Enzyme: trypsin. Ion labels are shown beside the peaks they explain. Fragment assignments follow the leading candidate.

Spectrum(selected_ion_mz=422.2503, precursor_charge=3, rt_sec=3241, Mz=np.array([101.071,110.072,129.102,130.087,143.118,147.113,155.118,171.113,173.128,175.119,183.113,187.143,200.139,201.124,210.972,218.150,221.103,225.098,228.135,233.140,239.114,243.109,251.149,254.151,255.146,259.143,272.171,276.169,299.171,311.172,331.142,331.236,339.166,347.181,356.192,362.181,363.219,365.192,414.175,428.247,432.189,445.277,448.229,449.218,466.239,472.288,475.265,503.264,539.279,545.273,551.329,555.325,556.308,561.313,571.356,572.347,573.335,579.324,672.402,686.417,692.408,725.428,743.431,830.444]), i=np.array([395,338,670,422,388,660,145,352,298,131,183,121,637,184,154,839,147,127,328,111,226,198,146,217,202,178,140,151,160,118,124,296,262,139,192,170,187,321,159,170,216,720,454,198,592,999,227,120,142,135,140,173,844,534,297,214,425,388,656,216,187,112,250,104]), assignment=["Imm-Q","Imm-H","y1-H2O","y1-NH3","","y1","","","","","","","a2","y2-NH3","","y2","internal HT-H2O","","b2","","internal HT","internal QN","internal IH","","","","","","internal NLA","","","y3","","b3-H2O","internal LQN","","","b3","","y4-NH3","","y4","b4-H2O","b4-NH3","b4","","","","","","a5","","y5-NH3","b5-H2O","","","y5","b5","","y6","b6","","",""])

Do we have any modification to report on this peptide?
Negative.

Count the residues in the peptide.
The peptide has 11 residues.

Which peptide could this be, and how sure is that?
* NIHTLLQNLAK (99%)